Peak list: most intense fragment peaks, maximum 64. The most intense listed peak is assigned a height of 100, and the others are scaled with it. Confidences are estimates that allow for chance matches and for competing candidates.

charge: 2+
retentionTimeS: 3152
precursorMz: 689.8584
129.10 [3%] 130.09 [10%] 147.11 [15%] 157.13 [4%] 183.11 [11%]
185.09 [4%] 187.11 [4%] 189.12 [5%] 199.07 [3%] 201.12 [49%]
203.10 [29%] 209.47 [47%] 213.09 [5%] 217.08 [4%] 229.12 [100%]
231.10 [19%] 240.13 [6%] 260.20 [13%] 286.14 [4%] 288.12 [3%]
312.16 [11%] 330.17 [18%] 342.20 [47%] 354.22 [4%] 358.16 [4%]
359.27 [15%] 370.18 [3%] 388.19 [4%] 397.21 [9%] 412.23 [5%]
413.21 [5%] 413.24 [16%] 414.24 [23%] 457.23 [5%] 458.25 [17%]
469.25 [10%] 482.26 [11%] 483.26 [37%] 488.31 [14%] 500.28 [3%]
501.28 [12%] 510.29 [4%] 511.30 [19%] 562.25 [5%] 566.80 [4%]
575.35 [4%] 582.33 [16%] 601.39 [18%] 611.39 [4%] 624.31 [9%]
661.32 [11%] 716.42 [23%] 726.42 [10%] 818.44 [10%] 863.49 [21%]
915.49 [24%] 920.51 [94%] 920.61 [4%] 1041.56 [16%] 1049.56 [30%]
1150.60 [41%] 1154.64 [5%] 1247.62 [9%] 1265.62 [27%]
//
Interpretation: IDTEGFDLEVIK (very high)
Modified residues: none
Elemental formula: C62H99N13O22
Theoretical neutral mass: 1377.7028 Da
Explained intensity: 63%
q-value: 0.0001
Observed mass: 1377.702 Da
Stretches of unproven order: none
Annotation: y1-H2O (129.10), y1-NH3 (130.09), y1 (147.11), DT-H2O internal (199.07), a2 (201.12), TE-CO internal (203.10), TE-H2O internal (213.09), DT internal (217.08), b2 (229.12), TE internal (231.10), y2 (260.20), TEG internal (288.12), b3-H2O (312.16), b3 (330.17), LEV internal (342.20), DLE internal (358.16), y3 (359.27), DLEV internal (457.23), y4 (488.31), y10-H2O++ (566.80), y5 (601.39), y11-H2O++ (624.31), y6 (716.42), y7 (863.49), y8 (920.51), y9 (1049.56), y10 (1150.60), y11-H2O (1247.62), y11 (1265.62)

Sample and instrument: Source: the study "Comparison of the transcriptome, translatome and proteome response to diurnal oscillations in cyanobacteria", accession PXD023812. The sample was obtained from Synechocystis sp. PCC 6803 substr. GT-I. The study asks why oscillating transcription under day-night cycles does not translate into oscillating protein levels in cyanobacteria. Synechocystis sp. PCC 6803 was grown in a turbidostat photobioreactor under an artificial sinusoidal day-night light regime and sampled at five diurnal time points in duplicate. The runs are the shotgun proteomics layer of a transcriptome, translatome and proteome comparison. Recorded for this sample: strain: PCC 6803 substrain GT-I; material: cells; medium: BG-11; setting: turbidostat photobioreactor, artificial day-night light regime, 7% CO2. Enzyme: trypsin. Measured on Q Exactive HF (HCD).